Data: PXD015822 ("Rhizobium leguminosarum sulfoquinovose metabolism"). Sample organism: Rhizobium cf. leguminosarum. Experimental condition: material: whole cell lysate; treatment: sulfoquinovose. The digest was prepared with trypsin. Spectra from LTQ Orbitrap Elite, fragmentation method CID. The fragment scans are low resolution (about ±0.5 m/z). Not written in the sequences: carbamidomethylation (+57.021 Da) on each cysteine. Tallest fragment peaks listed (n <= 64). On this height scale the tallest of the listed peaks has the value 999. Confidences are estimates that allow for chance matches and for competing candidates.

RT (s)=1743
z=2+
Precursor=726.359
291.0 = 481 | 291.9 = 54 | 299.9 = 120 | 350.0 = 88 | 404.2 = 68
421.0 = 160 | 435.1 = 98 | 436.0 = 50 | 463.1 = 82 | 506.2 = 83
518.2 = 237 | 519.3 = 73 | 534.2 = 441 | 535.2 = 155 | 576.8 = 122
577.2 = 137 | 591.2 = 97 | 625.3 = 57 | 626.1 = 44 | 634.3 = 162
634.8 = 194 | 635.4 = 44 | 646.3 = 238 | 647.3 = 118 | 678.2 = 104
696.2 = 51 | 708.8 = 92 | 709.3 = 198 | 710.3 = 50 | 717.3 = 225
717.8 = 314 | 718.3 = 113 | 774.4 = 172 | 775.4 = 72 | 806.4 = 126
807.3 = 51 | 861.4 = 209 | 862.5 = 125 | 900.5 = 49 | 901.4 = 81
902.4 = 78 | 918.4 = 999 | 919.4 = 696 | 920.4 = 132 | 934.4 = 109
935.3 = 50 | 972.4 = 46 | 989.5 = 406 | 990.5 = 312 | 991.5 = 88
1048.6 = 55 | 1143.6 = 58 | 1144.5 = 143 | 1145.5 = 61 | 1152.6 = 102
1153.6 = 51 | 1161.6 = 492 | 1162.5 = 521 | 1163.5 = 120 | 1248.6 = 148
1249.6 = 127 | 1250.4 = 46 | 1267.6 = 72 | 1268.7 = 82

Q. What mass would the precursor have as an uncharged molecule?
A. Applying (m/z − 1.00728) × 2 yields 1450.703 Da.

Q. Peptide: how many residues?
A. Peptide length = 14 residues.

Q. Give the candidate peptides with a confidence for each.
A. ALDYAGSQQNISGK (99%)

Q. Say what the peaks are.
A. {"291.0": "y3", "404.2": "y4", "518.2": "y5", "646.3": "y6", "774.4": "y7", "861.4": "y8", "918.4": "y9", "989.5": "y10", "1152.6": "y11", "576.8": "y11^2+", "1267.6": "y12", "634.3": "y12^2+", "299.9": "b3", "463.1": "b4", "534.2": "b5", "591.2": "b6", "678.2": "b7", "806.4": "b8", "934.4": "b9", "1048.6": "b10", "1161.6": "b11", "1248.6": "b12", "900.5": "y9-H2O", "901.4": "y9-NH3", "972.4": "y10-NH3", "1143.6": "b11-H2O", "1144.5": "b11-NH3", "435.1": "a4", "506.2": "a5", "717.3": "parent-H2O^2+", "519.3": "y5 13C", "535.2": "b5 13C", "647.3": "y6 13C", "775.4": "y7 13C", "807.3": "b8 13C", "862.5": "y8 13C", "919.4": "y9 13C", "935.3": "b9 13C", "990.5": "y10 13C", "1145.5": "b11-NH3 13C", "1153.6": "y11 13C", "1249.6": "b12 13C"}

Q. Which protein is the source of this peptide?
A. YdgA family protein (A4U53_10235, A0A179B950, Rhizobium leguminosarum), residues 304 to 317; it is shared, with other genes numbering 2.